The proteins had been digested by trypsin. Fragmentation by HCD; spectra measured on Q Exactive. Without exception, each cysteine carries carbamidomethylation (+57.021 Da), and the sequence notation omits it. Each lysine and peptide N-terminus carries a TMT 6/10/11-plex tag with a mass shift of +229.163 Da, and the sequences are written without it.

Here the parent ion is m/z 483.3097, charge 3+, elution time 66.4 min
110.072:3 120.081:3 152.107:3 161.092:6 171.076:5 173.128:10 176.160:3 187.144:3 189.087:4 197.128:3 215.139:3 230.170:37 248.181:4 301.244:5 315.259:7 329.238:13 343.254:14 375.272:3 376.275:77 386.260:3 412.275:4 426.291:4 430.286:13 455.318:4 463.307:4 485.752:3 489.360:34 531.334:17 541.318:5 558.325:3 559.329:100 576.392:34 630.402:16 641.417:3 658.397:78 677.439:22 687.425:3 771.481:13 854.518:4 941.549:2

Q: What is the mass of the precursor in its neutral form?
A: Subtract 1.00728 from the m/z and multiply the result by 3: 1446.907 Da.

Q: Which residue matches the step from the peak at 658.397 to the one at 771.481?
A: The difference is 113.084, which corresponds to leucine or isoleucine (L/I), residue mass 113.084.

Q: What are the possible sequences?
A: ISEVLTSLK 0.99

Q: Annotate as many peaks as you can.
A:
161.09 → TS-CO internal
171.08 → TS-H2O internal
187.14 → LT-CO internal
189.09 → TS internal
197.13 → LT-H2O internal
215.14 → LT internal
230.17 → intact tag
315.26 → a(1)
343.25 → b(1)
376.28 → y(1)
412.28 → b(2)-H2O
430.29 → b(2)
489.36 → y(2)
531.33 → a(3)
541.32 → b(3)-H2O
559.33 → b(3)
576.39 → y(3)
630.40 → a(4)
658.40 → b(4)
677.44 → y(4)
771.48 → b(5)
854.52 → b(6)-H2O
941.55 → b(7)-H2O

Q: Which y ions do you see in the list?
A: y1, y2, y3 and y4.

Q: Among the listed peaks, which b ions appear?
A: b1, b2, b3, b4 and b5.

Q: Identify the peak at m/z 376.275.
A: You are looking at y(1) at m/z 376.275, which corresponds to the last residue (K), charge 1+.